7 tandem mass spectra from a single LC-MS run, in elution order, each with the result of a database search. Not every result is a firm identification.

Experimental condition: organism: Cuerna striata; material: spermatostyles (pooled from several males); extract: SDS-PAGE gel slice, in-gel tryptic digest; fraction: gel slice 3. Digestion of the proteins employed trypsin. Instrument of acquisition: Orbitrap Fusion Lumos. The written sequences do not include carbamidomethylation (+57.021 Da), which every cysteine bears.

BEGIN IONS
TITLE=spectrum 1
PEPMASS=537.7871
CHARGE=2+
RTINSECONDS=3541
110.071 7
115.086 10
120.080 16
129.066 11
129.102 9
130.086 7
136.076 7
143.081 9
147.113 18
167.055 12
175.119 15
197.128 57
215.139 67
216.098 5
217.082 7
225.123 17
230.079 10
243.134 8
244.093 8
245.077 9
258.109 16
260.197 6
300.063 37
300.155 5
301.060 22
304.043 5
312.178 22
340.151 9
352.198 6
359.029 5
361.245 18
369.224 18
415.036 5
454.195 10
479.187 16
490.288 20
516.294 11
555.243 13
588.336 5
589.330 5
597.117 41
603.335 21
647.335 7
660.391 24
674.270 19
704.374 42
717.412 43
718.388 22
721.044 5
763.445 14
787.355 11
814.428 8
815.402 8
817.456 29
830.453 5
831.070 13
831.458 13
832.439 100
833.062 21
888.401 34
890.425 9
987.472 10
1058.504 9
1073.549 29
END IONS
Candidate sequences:
1. EIDGGLETIK 0.98
Elemental formula: C46H79N11O18
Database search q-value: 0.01
From protein: Electron transfer flavoprotein subunit beta (g.14212, A0A1B6F3Z7)
Annotated peaks: 129.102 = y1-H2O, 130.086 = y1-NH3, 147.113 = y1, 215.139 = a2, 225.123 = b2-H2O, 230.079 = DGG internal, 243.134 = b2, 260.197 = y2, 300.155 = GLE internal, 340.151 = b3-H2O, 361.245 = y3, 454.195 = b5-H2O, 490.288 = y4, 660.391 = y6, 717.412 = y7, 814.428 = y8-H2O, 832.439 = y8
Likely also present: AADFM[Oxidation]AVTLSCDHR, 3+, precursor 537.24. Ions: 143.081 = b2, 175.119 = y1, 258.109 = b3, 312.178 = y2, 674.270 = y5, 787.355 = y6, 888.401 = y7, 987.472 = y8, 1058.504 = y9

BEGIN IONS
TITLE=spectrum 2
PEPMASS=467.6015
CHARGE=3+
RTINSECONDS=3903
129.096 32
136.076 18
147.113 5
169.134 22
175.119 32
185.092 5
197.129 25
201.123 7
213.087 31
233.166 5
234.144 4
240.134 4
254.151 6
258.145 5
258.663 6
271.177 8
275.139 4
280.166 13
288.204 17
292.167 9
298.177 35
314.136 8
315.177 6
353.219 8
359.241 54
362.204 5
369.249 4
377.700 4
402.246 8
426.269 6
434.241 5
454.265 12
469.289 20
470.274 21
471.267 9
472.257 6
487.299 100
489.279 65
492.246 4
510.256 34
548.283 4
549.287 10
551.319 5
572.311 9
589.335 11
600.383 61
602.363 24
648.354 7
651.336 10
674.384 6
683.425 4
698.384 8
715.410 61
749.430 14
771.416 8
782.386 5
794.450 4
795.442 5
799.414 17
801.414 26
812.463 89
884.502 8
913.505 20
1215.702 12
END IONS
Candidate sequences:
1. VTIM[Oxidation]KPDIQLAR 0.45
2. VTIM[Oxidation]PKDIQLAR 0.25
Annotated peaks (best match): 175.119 = y1, 185.092 = PD-CO internal, 201.123 = b2, 213.087 = PD internal, 359.241 = y3, 426.269 = IQLA internal, 454.265 = KPDI internal, 469.289 = y4-H2O, 470.274 = y4-NH3, 487.299 = y4, 572.311 = b5-NH3, 589.335 = b5, 600.383 = y5, 698.384 = y6-NH3, 715.410 = y6, 794.450 = y7-H2O, 795.442 = y7-NH3, 801.414 = b7, 812.463 = y7
Likely also present: KKHEEFISNIR, 3+, precursor 467.59. Ions: 288.204 = y2, 402.246 = y3, 489.279 = y4, 602.363 = y5, 749.430 = y6, 799.414 = b6

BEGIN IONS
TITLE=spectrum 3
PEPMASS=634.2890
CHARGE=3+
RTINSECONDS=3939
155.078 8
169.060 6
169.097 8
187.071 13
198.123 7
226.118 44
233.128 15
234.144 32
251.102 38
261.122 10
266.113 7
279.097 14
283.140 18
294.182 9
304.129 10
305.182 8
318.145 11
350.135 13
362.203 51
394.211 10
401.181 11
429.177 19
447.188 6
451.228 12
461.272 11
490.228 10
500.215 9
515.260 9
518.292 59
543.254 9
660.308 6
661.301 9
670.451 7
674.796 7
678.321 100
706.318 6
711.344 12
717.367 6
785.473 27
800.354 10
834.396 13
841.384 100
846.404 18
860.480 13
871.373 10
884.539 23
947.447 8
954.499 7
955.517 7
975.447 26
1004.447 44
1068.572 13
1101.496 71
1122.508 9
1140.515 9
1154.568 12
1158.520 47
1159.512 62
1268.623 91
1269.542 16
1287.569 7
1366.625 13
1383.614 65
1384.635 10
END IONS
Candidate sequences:
1. EGYPAPQGPYYCGVGASK 0.99
Elemental formula: C85H121N21O27S
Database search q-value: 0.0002
From protein: Glutamine synthetase (g.12758, A0A1B6FKB6)
Annotated peaks: 169.060 = b2-H2O, 169.097 = PA internal, 187.071 = b2, 198.123 = PQ-CO internal, 226.118 = PQ internal, 233.128 = YP-CO internal, 234.144 = y2, 261.122 = YP internal, 283.140 = PQG internal, 305.182 = y3, 318.145 = GYP internal, 350.135 = b3, 362.203 = y4, 394.211 = PAPQ internal, 429.177 = b4-H2O, 447.188 = b4, 451.228 = PAPQG internal, 461.272 = y5, 500.215 = b5-H2O, 518.292 = y6, 543.254 = PQGPY internal, 660.308 = y7-H2O, 661.301 = y7-NH3, 678.321 = y7, 706.318 = PQGPYY internal, 800.354 = b8, 841.384 = y8, 1004.447 = y9, 1101.496 = y10, 1140.515 = y11-H2O, 1158.520 = y11, 1269.542 = y12-NH3

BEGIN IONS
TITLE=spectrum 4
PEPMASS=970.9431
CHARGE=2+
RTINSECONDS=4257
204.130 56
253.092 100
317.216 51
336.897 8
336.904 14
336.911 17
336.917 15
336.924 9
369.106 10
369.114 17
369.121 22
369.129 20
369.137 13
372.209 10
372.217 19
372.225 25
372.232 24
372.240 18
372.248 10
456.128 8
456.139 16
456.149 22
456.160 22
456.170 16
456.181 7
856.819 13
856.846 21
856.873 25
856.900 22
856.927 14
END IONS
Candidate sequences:
1. DHSDVSNQLYACYAIGK 0.45
Annotated peaks: 204.130 = y2, 253.092 = b2, 317.216 = y3

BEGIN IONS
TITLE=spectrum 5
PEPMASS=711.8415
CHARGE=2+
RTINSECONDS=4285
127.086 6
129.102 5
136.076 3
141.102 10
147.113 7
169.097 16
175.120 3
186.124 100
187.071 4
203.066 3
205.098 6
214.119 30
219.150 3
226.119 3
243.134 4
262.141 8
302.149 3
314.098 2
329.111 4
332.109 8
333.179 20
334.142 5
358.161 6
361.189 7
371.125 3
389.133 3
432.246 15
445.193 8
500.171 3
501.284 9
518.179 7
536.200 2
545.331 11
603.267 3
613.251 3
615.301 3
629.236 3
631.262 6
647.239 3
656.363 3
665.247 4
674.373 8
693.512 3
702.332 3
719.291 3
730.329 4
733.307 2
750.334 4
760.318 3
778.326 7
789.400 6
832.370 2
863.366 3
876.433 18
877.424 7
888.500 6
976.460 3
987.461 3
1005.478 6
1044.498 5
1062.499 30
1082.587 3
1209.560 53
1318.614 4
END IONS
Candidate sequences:
1. NVFGESDELVADK 0.99
Elemental formula: C61H95N15O24
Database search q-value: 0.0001
From protein: Triosephosphate isomerase (g.35302, A0A1B6FCS1)
Annotated peaks: 129.102 = y1-H2O, 147.113 = y1, 186.124 = a2, 187.071 = GE internal, 203.066 = SD internal, 205.098 = FG internal, 214.119 = b2, 243.134 = EL internal, 262.141 = y2, 314.098 = ESD-H2O internal, 332.109 = ESD internal, 333.179 = y3, 334.142 = FGE internal, 358.161 = DEL internal, 361.189 = b3, 389.133 = GESD internal, 432.246 = y4, 445.193 = SDEL internal, 545.331 = y5, 656.363 = y6-H2O, 674.373 = y6, 789.400 = y7, 876.433 = y8, 987.461 = y9-H2O, 1005.478 = y9, 1062.499 = y10, 1209.560 = y11

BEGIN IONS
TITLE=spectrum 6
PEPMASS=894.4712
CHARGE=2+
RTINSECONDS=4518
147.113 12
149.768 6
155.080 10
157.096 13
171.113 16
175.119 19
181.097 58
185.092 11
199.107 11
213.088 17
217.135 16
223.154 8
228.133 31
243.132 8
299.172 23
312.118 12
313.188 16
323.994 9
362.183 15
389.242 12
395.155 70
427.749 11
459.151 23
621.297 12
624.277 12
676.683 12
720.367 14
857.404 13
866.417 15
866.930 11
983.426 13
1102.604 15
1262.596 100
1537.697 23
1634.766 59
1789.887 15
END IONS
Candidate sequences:
1. GVAAICNGGGAASSILIEK 0.85
Elemental formula: C75H130N22O26S
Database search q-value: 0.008
Annotated peaks: 147.113 = y1, 157.096 = b2, 228.133 = b3, 299.172 = b4, 389.242 = y3, 857.404 = b10, 1102.604 = y12

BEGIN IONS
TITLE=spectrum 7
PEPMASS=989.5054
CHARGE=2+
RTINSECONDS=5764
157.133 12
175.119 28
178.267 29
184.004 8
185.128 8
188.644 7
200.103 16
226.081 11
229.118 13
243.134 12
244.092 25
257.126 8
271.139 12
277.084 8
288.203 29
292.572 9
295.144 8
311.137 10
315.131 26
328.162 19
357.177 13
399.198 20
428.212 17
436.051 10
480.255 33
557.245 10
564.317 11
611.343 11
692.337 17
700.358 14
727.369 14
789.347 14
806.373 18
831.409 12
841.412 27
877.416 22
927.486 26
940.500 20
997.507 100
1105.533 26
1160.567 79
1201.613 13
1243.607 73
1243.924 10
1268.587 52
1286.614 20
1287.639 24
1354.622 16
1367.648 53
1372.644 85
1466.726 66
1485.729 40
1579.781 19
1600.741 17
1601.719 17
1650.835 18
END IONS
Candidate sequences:
1. GAQAAIVVYDIANPDTFGR 0.99
Elemental formula: C88H136N24O28
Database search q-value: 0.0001
From protein: small monomeric GTPase (g.17842, A0A1B6GSF6)
Annotated peaks: 175.119 = y1, 257.126 = b3, 271.139 = AQA internal, 311.137 = b4-NH3, 328.162 = b4, 399.198 = b5, 480.255 = y4, 611.343 = b7, 692.337 = y6, 789.347 = y7-NH3, 806.373 = y7, 877.416 = y8, 1105.533 = y10, 1268.587 = y11, 1367.648 = y12, 1466.726 = y13, 1579.781 = y14, 1650.835 = y15